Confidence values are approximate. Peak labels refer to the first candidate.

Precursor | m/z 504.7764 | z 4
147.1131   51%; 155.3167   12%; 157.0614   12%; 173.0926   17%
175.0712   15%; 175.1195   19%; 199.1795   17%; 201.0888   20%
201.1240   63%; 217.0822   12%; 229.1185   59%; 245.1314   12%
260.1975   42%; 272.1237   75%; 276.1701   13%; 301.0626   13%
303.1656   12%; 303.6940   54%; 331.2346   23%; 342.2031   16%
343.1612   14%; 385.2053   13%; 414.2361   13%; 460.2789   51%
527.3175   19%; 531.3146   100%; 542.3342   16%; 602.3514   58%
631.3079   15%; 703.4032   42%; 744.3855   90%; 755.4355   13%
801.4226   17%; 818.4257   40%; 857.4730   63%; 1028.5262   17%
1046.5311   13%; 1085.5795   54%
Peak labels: 147.1131 = y1; 157.0614 = b2-H2O; 173.0926 = int(TA); 175.0712 = b2; 201.0888 = int(AE); 201.1240 = int(ID-CO); 217.0822 = int(DT); 229.1185 = int(ID); 260.1975 = y2; 272.1237 = int(AAE); 331.2346 = y3; 342.2031 = int(IID); 343.1612 = int(AAEA); 414.2361 = int(KDGI); 460.2789 = y4; 531.3146 = y5; 602.3514 = y6; 631.3079 = b7; 703.4032 = y7; 744.3855 = b8; 818.4257 = y8; 857.4730 = b9; 1028.5262 = y10-H2O; 1046.5311 = y10; 1085.5795 = b11
Interpretation: SSGVKDGIIIDIDTAAEAIK (99%)
Molecular formula: C87H150N22O32; Monoisotopic mass: 2015.0787 Da; Error: -1.1 ppm; Protein match: Cell division protein FtsA (ftsA, A0AAX1JZP4); Species: Streptococcus mutans; Order not fixed by the main ion series: G3-G7

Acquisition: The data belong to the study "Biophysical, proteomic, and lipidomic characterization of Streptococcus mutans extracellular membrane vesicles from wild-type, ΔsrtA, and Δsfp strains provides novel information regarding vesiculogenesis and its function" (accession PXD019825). organism=Streptococcus mutans serotype C. Conditions of this sample: material: cytoplasmic membrane; medium: Terleckyj defined medium; genotype: srtA deletion. Proteins were digested with trypsin. Recorded on Q Exactive HF.